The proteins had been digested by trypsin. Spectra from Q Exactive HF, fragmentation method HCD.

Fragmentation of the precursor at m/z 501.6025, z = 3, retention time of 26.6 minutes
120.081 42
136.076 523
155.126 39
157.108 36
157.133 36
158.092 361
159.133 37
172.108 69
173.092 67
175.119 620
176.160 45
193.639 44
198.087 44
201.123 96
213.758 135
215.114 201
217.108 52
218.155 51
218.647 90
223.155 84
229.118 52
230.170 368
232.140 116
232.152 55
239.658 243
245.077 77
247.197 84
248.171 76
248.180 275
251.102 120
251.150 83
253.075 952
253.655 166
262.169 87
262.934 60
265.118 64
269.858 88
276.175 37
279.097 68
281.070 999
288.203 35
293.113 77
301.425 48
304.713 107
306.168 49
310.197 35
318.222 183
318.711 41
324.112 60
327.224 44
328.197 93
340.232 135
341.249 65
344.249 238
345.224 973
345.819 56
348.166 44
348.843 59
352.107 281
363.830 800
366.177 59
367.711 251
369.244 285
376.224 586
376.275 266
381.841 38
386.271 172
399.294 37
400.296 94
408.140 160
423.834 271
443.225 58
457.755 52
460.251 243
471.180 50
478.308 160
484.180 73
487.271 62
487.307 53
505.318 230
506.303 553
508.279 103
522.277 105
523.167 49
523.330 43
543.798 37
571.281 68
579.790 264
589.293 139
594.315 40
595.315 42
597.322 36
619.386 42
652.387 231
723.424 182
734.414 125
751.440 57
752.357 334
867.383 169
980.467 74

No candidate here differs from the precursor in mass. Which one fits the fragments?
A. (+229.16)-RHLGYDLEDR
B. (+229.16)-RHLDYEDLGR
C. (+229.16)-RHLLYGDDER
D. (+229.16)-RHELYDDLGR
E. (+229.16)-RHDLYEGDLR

B
Compare the matched b and y ions: 8 for A, 18 for B, 8 for C, 11 for D and 14 for E.

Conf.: 99%
Assigned peaks:
175.119,y1 +R
232.140,y2 +G
345.224,y3 +L
460.251,y4 +D
589.293,y5 +E
752.357,y6 +Y
867.383,y7 +D
980.467,y8 +L
386.271,b1 +(+229.16)-R
193.639,b1 2+
523.330,b2 +H
262.169,b2 2+
318.711,b3 2+ +L
751.440,b4 +D
376.224,b4 2+
457.755,b5 2+ +Y
522.277,b6 2+ +E
579.790,b7 2+ +D
157.108,y1-H2O
158.092,y1-NH3
215.114,y2-NH3
328.197,y3-NH3
443.225,y4-NH3
571.281,y5-H2O
505.318,b2-H2O
506.303,b2-NH3
253.655,b2-NH3 2+
619.386,b3-NH3
310.197,b3-NH3 2+
734.414,b4-NH3
367.711,b4-NH3 2+
201.123,int. LD-CO
223.155,int. HL-CO
229.118,int. LD
245.077,int. ED
251.102,int. DY-CO
251.150,int. HL
265.118,int. YE-CO
279.097,int. DY
293.113,int. YE
366.177,int. HLD
408.140,int. DYE
523.167,int. DYED
136.076,immonium Y
230.170,cleaved tag